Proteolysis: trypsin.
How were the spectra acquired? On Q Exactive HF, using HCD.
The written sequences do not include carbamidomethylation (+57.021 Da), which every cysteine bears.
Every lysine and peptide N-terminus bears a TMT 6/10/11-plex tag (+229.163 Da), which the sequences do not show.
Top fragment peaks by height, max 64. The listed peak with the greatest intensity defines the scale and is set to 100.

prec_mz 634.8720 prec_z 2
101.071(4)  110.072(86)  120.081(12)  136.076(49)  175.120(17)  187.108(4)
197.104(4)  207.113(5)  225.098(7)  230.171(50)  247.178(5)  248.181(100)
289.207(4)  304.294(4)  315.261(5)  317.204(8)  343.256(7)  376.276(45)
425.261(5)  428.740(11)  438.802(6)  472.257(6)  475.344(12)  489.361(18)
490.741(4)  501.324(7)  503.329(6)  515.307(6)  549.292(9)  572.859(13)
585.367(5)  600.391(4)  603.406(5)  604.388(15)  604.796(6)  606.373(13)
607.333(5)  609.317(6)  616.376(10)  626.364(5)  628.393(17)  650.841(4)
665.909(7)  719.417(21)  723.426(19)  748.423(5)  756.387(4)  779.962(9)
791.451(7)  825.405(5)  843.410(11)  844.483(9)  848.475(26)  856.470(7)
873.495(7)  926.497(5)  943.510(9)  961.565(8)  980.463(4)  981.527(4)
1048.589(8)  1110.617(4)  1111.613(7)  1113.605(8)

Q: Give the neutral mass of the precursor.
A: That works out to 1267.729 Da: (m/z − 1.00728) × 2.

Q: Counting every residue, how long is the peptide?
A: Peptide length = 8 residues.

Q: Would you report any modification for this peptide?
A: None.

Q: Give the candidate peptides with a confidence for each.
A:
* LQIMEHLR: 95%

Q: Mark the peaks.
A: 110.072 -> H immonium, 230.171 -> whole tag, 175.120 -> y1, 844.483 -> b5, 343.256 -> b1, 315.261 -> a1, 926.497 -> y7, 425.261 -> y3, 626.364 -> precursor-NH3++, 101.071 -> Q immonium, 981.527 -> b6

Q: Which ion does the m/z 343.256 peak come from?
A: Peak m/z 343.256 -> b1: the first residue (L), charge 1+.

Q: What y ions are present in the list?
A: y1, y3 and y7.

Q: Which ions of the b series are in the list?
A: b1, b5 and b6.

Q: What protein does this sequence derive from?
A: Ceramide-1-phosphate transfer protein (Cptp, Q5XIS2), residues 61 to 68.